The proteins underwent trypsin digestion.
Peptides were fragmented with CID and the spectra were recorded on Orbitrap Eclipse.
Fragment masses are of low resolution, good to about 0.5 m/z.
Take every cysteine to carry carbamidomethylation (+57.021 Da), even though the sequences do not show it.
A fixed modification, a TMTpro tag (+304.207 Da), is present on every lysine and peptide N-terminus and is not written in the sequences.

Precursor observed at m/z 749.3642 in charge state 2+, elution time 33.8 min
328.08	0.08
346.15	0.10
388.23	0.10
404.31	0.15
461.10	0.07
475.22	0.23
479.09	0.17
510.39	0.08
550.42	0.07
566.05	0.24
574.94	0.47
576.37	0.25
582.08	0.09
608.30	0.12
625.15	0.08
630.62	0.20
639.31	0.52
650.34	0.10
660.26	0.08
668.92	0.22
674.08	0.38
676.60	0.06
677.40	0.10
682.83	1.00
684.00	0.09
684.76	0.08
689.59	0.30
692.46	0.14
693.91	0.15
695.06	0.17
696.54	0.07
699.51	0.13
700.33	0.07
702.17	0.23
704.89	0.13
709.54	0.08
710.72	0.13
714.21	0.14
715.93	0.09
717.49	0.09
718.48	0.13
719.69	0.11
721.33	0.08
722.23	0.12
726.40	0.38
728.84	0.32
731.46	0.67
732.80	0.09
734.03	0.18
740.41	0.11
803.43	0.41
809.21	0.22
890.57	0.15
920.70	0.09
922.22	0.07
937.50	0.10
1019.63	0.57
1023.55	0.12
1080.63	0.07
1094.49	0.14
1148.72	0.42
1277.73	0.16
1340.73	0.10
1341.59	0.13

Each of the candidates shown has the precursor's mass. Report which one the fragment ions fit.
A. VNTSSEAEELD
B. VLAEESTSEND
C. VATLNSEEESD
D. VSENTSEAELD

Answer: C
The number of matched b and y ions is 5 for A, 3 for B, 16 for C and 5 for D.

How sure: very strong, 99%
Ions assigned: b(7) = 1019.63 | b(8) = 1148.72 | b(5) = 803.43 | b(4) = 689.59 | b(3) = 576.37 | b(2) = 475.22 | y(7) = 809.21 | y(6) = 695.06 | y(4) = 479.09 | b(9) = 1277.73 | b(6) = 890.57 | b(1) = 404.31 | y(10) = 1094.49 | y(5) = 608.30 | y(9) = 1023.55 | parent-H2O^2+ = 740.41 | y(8) = 922.22 | y(4)-H2O = 461.10